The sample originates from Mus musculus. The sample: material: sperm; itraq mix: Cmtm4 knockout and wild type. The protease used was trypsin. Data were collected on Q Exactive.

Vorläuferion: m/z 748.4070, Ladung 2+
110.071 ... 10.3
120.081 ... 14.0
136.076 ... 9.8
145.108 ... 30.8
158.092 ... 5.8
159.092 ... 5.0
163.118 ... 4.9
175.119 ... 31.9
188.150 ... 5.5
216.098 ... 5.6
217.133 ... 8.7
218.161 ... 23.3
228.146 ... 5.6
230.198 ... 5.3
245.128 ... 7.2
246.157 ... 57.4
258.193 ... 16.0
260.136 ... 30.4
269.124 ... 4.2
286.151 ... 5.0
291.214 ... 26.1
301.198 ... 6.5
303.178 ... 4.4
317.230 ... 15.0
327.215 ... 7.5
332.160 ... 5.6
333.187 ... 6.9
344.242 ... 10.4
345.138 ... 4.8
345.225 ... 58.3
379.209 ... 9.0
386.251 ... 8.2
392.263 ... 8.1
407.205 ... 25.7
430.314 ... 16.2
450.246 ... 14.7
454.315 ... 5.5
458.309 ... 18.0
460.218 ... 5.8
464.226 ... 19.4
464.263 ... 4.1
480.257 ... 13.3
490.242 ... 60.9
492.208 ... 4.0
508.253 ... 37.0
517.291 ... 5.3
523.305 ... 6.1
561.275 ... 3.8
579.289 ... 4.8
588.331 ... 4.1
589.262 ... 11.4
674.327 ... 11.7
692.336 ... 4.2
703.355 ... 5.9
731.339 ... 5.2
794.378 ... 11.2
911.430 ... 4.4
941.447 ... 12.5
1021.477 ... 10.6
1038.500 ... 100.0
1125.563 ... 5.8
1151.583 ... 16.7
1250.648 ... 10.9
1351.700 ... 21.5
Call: [iTRAQ4plex]-TVLPFSQEFQR
Probability: 99%
Modifications: an iTRAQ 4-plex tag on the N-terminus; Precursor error: +2.8 ppm; Explained intensity: 56%; Bond coverage: 9 of 10; From protein: Cytoplasmic FMR1-interacting protein 1 (Cyfip1, Q7TMB8); Position in protein: 867-877; Observed mass: 1494.799 Da
Fragment matches: y1+ 175.119, y2+ 303.178, y3+ 450.246, y4+ 579.289, y6+ 794.378, y7+ 941.447, y8+ 1038.500, y9+ 1151.583, y10+ 1250.648, b1+ 246.157, b2+ 345.225, b3+ 458.309, y1-NH3+ 158.092, y2-NH3+ 286.151, y4-H2O+ 561.275, y8-NH3+ 1021.477, b2-H2O+ 327.215, a1+ 218.161, a2+ 317.230, a3+ 430.314, int(SQ) 216.098, int(PF-CO) 217.133, int(PF) 245.128, int(PFS) 332.160, int(SQE) 345.138, int(PFSQ) 460.218, int(FSQE) 492.208, int(PFSQE) 589.262, immonium F 120.081, cleaved tag 145.108